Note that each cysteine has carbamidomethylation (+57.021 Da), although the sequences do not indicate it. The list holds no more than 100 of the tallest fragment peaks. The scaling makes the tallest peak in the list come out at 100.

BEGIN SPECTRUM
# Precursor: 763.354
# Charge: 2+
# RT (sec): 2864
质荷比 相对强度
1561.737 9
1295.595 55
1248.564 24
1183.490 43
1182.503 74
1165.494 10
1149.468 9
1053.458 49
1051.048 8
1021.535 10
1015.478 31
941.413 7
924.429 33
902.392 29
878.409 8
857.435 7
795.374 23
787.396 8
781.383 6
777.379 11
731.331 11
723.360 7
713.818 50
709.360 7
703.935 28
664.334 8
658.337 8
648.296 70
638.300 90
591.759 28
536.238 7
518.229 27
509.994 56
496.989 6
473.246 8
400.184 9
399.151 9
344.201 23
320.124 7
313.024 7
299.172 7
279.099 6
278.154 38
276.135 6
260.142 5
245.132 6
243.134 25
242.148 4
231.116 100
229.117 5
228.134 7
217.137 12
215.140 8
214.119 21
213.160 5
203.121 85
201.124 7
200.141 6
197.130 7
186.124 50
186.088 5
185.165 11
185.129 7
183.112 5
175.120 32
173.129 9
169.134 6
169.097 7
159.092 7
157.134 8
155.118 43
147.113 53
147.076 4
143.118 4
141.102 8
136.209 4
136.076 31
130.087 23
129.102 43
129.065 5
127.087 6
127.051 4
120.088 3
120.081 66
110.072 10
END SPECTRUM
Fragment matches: 147.11 [y1 +K] | 278.15 [y2 +M] | 536.24 [y4 +EE] | 664.33 [y5 +K] | 795.37 [y6 +M] | 924.43 [y7 +E] | 1053.46 [y8 +E] | 1182.50 [y9 +E] | 591.76 [y9++] | 1295.60 [y10 +I] | 648.30 [y10++] | 713.82 [y11++ +M] | 231.12 [b2 +VM] | 344.20 [b3 +I] | 473.25 [b4 +E] | 731.33 [b6 +EE] | 1248.56 [b10] | 129.10 [y1-H2O] | 130.09 [y1-NH3] | 260.14 [y2-H2O] | 518.23 [y4-H2O] | 203.12 [a2] | 215.14 [internal IE-CO] | 217.14 [internal MI-CO] | 243.13 [internal IE] | 245.13 [internal MI]
Sequences that fit:
* VMIEEEMKEEMK 99%
Source protein: MRG/MORF4L-binding protein (MRGBP, Q9NV56); Organism: Homo sapiens

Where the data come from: Biological source: Homo sapiens. Digest: trypsin. The experiment used HCD for fragmentation.